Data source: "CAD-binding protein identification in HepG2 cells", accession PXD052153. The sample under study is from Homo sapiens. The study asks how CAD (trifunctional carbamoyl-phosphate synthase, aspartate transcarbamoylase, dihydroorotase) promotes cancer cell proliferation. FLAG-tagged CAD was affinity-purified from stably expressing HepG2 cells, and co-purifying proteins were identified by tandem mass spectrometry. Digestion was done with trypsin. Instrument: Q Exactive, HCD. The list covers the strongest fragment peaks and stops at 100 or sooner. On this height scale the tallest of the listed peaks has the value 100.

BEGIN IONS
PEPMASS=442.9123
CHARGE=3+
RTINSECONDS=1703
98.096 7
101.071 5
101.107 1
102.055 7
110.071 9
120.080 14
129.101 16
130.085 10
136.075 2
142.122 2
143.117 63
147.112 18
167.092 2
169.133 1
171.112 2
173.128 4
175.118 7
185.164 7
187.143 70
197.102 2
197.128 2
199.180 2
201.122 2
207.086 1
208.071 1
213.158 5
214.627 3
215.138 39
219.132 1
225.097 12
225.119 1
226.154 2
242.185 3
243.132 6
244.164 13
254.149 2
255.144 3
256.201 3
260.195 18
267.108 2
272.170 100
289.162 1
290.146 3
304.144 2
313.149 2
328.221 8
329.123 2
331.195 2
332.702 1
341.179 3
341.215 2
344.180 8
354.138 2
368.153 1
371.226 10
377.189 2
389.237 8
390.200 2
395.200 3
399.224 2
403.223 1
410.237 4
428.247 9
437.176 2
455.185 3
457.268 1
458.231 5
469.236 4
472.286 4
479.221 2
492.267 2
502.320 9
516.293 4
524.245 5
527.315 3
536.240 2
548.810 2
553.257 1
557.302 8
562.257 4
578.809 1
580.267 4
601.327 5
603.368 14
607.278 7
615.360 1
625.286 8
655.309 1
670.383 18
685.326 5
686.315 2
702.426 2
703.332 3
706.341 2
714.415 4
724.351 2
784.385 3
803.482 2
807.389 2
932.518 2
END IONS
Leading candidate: (+57.02)-LSHETVTIELK 80%; or LSH(+57.02)ETVTIELK 5%
Precursor neutral mass: 1325.715 Da
Fragment ions (best match):
101.107,immonium K
102.055,immonium E
110.071,immonium H
129.101,y1-H2O
130.085,y1-NH3
143.117,a1
147.112,y1
171.112,b1
242.185,y2-H2O
260.195,y2
304.144,b5-H2O(2+)
313.149,b5(2+)
344.180,internal-TIE
354.138,internal-SHE
368.153,internal-HET
371.226,y3-H2O
377.189,b3-H2O
389.237,y3
395.200,b3
455.185,internal-SHET
502.320,y4
524.245,b4
578.809,y10(2+)
603.368,y5
607.278,b5-H2O
625.286,b5
706.341,b6-H2O
724.351,b6
803.482,y7
807.389,b7-H2O
932.518,y8